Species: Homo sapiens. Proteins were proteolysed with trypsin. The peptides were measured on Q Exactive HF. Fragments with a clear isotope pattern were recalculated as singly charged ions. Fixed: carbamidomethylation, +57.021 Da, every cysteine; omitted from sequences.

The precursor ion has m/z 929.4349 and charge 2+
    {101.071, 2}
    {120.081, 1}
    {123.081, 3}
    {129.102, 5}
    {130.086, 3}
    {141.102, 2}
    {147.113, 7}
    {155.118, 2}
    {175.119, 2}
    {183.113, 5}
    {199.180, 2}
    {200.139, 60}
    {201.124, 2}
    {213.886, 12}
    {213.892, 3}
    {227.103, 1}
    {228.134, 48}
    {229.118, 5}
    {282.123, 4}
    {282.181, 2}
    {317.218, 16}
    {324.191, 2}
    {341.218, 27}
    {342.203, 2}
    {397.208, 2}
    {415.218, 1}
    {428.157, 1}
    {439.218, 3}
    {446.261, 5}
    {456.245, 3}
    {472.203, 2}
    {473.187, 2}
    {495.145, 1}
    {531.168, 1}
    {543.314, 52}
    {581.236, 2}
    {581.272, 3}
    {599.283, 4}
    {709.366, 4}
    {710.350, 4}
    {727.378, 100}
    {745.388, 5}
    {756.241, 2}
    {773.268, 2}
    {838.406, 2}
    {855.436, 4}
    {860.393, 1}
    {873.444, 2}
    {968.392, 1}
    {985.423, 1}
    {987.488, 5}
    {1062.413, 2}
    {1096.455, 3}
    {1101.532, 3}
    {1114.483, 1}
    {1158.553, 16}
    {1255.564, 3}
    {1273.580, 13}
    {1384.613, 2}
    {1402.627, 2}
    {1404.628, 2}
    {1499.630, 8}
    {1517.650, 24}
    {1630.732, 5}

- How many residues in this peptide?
  Length: 16 residues.

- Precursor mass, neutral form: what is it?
  1856.855 Da [(m/z − 1.00728) × 2].

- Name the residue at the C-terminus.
  K, lysine.

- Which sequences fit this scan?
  {"NLIDEDGNNQW[Oxidation]PEGLK": "90%"}

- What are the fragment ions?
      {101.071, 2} imm Q
    {120.081, 1} ?
    {123.081, 3} ?
    {129.102, 5} y1-H2O
    {130.086, 3} y1-NH3
    {141.102, 2} ?
    {147.113, 7} y1
    {155.118, 2} ?
    {175.119, 2} ?
    {183.113, 5} ?
    {199.180, 2} ?
    {200.139, 60} a2
    {201.124, 2} internal ID-CO
    {213.886, 12} ?
    {213.892, 3} ?
    {227.103, 1} internal PE
    {228.134, 48} b2
    {229.118, 5} internal ID
    {282.123, 4} ?
    {282.181, 2} ?
    {317.218, 16} y3
    {324.191, 2} b3-NH3
    {341.218, 27} b3
    {342.203, 2} internal LID
    {397.208, 2} internal PEGL
    {415.218, 1} ?
    {428.157, 1} ?
    {439.218, 3} b4-NH3
    {446.261, 5} y4
    {456.245, 3} b4
    {472.203, 2} ?
    {473.187, 2} internal IDED
    {495.145, 1} ?
    {531.168, 1} ?
    {543.314, 52} y5
    {581.236, 2} ?
    {581.272, 3} ?
    {599.283, 4} ?
    {709.366, 4} ?
    {710.350, 4} ?
    {727.378, 100} y6-H2O
    {745.388, 5} y6
    {756.241, 2} ?
    {773.268, 2} ?
    {838.406, 2} ?
    {855.436, 4} y7-H2O
    {860.393, 1} ?
    {873.444, 2} y7
    {968.392, 1} b9-NH3
    {985.423, 1} b9
    {987.488, 5} y8
    {1062.413, 2} ?
    {1096.455, 3} b10-NH3
    {1101.532, 3} y9
    {1114.483, 1} ?
    {1158.553, 16} y10
    {1255.564, 3} y11-H2O
    {1273.580, 13} y11
    {1384.613, 2} y12-H2O
    {1402.627, 2} y12
    {1404.628, 2} ?
    {1499.630, 8} y13-H2O
    {1517.650, 24} y13
    {1630.732, 5} y14